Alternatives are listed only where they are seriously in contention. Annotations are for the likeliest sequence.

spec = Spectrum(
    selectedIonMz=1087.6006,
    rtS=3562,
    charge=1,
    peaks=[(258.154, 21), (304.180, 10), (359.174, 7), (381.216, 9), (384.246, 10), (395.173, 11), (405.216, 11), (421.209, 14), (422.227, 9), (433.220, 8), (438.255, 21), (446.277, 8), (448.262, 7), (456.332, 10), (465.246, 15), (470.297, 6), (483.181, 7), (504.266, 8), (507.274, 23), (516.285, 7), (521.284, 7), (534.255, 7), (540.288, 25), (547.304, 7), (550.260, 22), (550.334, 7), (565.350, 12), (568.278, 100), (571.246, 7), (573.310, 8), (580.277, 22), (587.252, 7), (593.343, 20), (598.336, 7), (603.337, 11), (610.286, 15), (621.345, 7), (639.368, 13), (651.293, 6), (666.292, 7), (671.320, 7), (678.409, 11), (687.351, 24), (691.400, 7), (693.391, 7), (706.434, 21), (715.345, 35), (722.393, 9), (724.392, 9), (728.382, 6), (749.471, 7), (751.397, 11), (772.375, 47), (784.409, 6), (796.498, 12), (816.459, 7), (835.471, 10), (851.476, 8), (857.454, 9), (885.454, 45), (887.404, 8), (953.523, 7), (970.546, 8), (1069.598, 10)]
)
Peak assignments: b3 = 421.209, b4 = 568.278, b5 = 715.345, b6 = 772.375, b7 = 885.454, a4 = 540.288, a5 = 687.351, a7 = 857.454, internal-EKF = 405.216, internal-FFGL = 465.246
First choice: YEKFFGLLA
Confidence in the match: confident, 99%
Could also be: n/a
Molecular formula: C55H78N10O13
Precursor error: +16.9 ppm
Explained intensity: 37%
Protein match: Pre-mRNA-splicing factor CWC22 homolog (CWC22, Q9HCG8)
Location: 503-511
Measured neutral mass: 1086.593 Da
Stretches of unproven order: Y1-K3, L8-A9

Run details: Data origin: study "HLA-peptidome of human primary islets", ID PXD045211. The sample material stems from Homo sapiens. Sample conditions: material: pancreatic islets; clinical group: non-diabetic donor; treatment: none (untreated); extract: HLA class I-bound peptides (W6/32 immunoprecipitation). No protease step here; the peptides were measured undigested. Tandem mass spectra were obtained on timsTOF SCP.